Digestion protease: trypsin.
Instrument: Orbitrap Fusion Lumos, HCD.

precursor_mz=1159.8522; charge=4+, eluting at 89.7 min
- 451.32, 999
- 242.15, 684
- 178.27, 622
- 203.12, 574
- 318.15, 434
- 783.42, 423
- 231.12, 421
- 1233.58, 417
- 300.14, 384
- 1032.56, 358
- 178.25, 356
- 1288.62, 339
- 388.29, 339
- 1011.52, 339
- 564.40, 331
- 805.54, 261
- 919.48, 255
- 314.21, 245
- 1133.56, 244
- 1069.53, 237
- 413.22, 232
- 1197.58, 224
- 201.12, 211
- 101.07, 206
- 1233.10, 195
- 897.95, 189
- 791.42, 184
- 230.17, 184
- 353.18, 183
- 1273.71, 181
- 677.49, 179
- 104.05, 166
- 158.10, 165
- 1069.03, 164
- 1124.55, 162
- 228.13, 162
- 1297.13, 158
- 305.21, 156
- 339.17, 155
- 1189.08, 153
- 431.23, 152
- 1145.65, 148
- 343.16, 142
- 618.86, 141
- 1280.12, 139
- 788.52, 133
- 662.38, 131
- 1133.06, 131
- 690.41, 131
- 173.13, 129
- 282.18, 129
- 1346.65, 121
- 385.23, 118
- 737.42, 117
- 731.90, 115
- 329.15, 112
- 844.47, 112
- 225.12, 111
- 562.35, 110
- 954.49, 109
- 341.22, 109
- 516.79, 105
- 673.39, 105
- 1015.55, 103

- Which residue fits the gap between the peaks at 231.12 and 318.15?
  The peaks are 87.03 apart, matching serine (S) with residue mass 87.03.

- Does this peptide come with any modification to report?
  Yes, the peptide is modified: a TMTpro tag on K8, carbamidomethylation on C29 and a TMTpro tag on K34.

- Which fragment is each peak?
  y1 (451.32), internal LQ (242.15), a2 (203.12), b3 (318.15), y10 2+ (783.42), b2 (231.12), b3-H2O (300.14), y19-NH3 2+ (1288.62), y14 2+ (1011.52), y2 (564.40), y4 (805.54), internal SLL (314.21), y16 2+ isotope (1133.56), y15 2+ isotope (1069.53), b4-H2O (413.22), y17 2+ (1197.58), internal SL (201.12), Q immonium (101.07), y18 2+ (1233.10), y12 2+ (897.95), internal EK(tmtpro)ND (791.42), y3 (677.49), M immonium (104.05), y15 2+ (1069.03), y16-NH3 2+ (1124.55), internal QV (228.13), y19 2+ (1297.13), intact tag (305.21), y17-NH3 2+ (1189.08), b4 (431.23), internal NDL (343.16), y7 2+ (618.86), y4-NH3 (788.52), internal K(tmtpro)ND (662.38), y16 2+ (1133.06), internal QEK(tmtpro) (690.41), internal SL-CO (173.13), y20 2+ (1346.65), b10 2+ (731.90), internal QAE (329.15), internal EK(tmtpro) (562.35), y13 2+ (954.49), internal LQV (341.22)

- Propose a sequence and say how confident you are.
  MVSLLQEK(tmtpro)NDLQLQVQAEQDNLNDAEERC(cam)DQLIK(tmtpro), confident